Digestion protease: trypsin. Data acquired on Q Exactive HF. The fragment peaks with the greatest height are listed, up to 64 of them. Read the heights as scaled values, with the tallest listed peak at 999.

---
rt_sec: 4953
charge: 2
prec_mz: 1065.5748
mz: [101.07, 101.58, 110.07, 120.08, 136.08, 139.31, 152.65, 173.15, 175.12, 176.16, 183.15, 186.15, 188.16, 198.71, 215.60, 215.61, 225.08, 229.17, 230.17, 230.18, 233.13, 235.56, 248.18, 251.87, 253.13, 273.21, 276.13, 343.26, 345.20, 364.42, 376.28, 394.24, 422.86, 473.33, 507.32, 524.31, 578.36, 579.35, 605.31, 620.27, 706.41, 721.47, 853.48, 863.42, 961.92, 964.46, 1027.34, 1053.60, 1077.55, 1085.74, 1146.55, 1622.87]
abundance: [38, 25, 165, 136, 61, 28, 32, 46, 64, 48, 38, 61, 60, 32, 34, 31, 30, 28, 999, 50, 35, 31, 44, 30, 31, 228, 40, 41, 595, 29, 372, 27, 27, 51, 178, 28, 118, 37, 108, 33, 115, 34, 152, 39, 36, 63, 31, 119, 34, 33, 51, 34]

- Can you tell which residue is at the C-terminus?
  Lysine, K.

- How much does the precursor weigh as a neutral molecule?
  2129.135 Da, from (m/z − 1.00728) × 2.

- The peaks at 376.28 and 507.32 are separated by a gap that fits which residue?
  It works out to 131.04, which fits methionine (M) (residue mass 131.04).

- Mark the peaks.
  101.07	imm(Q)
120.08	imm(F)
136.08	imm(Y)
230.17	tag ion
276.13	internal FQ
345.20	b1+
376.28	y1+
507.32	y2+
578.36	y3+
605.31	b3+
620.27	internal PYSGNT
706.41	y4+
853.48	y5+
863.42	b6+
964.46	b7+
1053.60	y7+
1077.55	b8+
1146.55	b9-H2O+

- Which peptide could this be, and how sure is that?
  [+229.1629]-DPYSGNTISLFQAMK[+229.1629]
Confidence: confident, 99%
Lower-ranked matches: none in contention

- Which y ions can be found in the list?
  y1, y2, y3, y4, y5 and y7.

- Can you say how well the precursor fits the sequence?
  That is an error of +5.5 ppm, since the calculated m/z is 1065.5689.

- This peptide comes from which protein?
  Plectin (Plec, Q9QXS1), residues 3582 to 3596.

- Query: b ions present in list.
  b1, b3, b6, b7 and b8.